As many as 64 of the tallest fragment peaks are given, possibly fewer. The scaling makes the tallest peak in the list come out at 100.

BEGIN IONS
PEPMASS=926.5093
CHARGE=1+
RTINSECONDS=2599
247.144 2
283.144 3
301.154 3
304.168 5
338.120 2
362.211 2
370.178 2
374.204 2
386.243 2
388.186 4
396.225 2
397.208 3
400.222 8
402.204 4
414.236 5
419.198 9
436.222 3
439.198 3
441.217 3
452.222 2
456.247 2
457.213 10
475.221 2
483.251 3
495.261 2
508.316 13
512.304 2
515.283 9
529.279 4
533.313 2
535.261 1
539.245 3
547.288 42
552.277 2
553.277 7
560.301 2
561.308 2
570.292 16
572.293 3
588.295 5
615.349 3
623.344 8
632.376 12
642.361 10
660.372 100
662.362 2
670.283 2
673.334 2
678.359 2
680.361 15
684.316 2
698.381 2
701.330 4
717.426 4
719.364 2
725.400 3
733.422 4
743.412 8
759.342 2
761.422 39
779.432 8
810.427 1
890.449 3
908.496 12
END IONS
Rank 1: FVGDKITF [99%]
Chemical formula: C45H67N9O12; Monoisotopic mass: 925.4909 Da; Mass error: +12.0 ppm; Matched intensity: 69%; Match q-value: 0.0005; Source protein: Glutathione S-transferase Mu 4 (GSTM4, Q03013); Stretches of unproven order: none
Fragment annotation: 247.144 b2, 304.168 b3, 362.211 y3-H2O, 400.222 int VGDK, 414.236 int GDKI, 419.198 b4, 508.316 y4, 529.279 b5-H2O, 547.288 b5, 623.344 y5, 632.376 a6, 642.361 b6-H2O, 660.372 b6, 662.362 y6-H2O, 680.361 y6, 733.422 a7, 743.412 b7-H2O, 761.422 b7, 779.432 y7, 908.496 precursor-H2O
Probably co-isolated: SVNSSIMGM/1 at m/z 925.42, with 301.154 b3, 338.120 y3, 388.186 b4, 475.221 b5, 588.295 b6

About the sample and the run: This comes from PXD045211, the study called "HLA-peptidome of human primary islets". Organism(s): Homo sapiens. Conditions of this sample: material: pancreatic islets; clinical group: non-diabetic donor; treatment: none (untreated); extract: HLA class I-bound peptides (W6/32 immunoprecipitation). Data were acquired on peptides that had not been treated with a protease. MS instrument: timsTOF SCP.